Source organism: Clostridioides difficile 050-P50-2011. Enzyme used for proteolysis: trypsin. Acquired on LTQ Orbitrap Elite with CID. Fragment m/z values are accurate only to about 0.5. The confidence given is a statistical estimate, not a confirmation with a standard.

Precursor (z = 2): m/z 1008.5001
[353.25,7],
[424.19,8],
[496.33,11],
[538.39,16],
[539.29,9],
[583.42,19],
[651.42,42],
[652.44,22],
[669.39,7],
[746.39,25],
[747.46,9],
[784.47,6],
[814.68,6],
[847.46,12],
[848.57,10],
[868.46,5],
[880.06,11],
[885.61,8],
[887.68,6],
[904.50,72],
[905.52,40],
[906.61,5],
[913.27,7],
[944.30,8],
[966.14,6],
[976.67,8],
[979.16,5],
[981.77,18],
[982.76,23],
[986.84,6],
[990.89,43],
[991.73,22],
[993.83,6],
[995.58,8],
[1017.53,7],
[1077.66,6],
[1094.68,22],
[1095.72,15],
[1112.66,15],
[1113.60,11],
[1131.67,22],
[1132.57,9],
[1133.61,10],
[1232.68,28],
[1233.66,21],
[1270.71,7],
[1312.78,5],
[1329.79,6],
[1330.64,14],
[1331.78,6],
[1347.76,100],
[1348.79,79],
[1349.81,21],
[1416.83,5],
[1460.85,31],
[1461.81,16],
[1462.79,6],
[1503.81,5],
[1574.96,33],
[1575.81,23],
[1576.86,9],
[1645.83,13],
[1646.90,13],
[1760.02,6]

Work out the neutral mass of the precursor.
The neutral mass is 2014.986 Da, from (m/z − 1.00728) × 2.

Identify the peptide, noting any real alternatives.
#1 EQLANIDTNLGTYSTTFK (99%)

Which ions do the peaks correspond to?
y12 = 1347.76; y12 13C = 1348.79; y8 = 904.50; b6-H2O = 651.42; y8 13C = 905.52; y14 = 1574.96; y13 = 1460.85; y11 = 1232.68; y6 = 746.39; y14 13C = 1575.81; b10-H2O = 1094.68; y10 = 1131.67; y11 13C = 1233.66; y5 = 583.42; y13 13C = 1461.81; b5-H2O = 538.39; b10-H2O 13C = 1095.72; b10 = 1112.66; y12-NH3 = 1330.64; y15 = 1645.83; y15 13C = 1646.90; y7 = 847.46; y16++ = 880.06; y4 = 496.33; y6 13C = 747.46; y10 13C = 1132.57; y17++ = 944.30; b8 = 885.61; b4-H2O = 424.19; b6 = 669.39; b3-H2O = 353.25; y9 = 1017.53; b12 = 1270.71; b7 = 784.47; y15-H2O++ = 814.68; y12-NH3 13C = 1331.78; y12-H2O = 1329.79; b13-NH3 = 1416.83; b8-NH3 = 868.46; b14-NH3 = 1503.81